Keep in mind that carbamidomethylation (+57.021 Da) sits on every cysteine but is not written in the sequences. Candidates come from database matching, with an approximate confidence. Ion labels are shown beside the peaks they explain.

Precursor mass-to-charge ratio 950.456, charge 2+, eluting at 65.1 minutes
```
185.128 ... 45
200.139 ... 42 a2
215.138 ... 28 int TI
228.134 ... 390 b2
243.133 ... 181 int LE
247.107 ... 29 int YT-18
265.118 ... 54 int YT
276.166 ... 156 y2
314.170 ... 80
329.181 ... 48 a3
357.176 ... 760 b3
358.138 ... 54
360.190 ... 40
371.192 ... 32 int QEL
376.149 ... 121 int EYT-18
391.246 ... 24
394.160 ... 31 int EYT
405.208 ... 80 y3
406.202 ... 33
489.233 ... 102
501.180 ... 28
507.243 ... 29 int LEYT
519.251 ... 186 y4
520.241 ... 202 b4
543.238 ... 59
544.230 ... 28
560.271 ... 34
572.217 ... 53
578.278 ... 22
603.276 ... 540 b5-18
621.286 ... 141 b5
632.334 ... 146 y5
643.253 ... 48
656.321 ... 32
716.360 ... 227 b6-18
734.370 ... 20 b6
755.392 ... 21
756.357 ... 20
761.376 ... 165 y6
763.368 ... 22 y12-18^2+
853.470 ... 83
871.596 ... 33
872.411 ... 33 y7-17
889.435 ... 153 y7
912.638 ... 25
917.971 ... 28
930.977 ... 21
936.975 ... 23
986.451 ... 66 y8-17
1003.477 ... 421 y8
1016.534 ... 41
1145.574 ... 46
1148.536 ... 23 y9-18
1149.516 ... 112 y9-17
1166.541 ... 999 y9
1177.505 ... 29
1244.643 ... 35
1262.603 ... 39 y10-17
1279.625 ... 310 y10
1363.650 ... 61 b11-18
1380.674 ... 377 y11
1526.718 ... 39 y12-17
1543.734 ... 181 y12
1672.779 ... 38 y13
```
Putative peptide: [Carbamyl]-ALEYTIYNQELNETR - very high, 99%
Calculated mass: 1898.9010 Da
Source protein: Structural maintenance of chromosomes protein 3 (SMC3, Q9UQE7)
Protein positions: 222-236
Protein's organism: Homo sapiens
Order not shown by the fragments: A1-L2, T14-R15

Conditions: Sample source (organism): Homo sapiens. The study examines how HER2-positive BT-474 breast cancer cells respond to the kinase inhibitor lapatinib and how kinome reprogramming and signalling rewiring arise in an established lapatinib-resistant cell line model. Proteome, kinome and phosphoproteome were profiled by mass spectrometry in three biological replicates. Experimental condition: strain: BT-474; material: cultured breast cancer cells; extract: full proteome, hydrophilic strong anion exchange fractionation; fraction: 20. Digested with trypsin. The spectra were recorded with HCD fragmentation.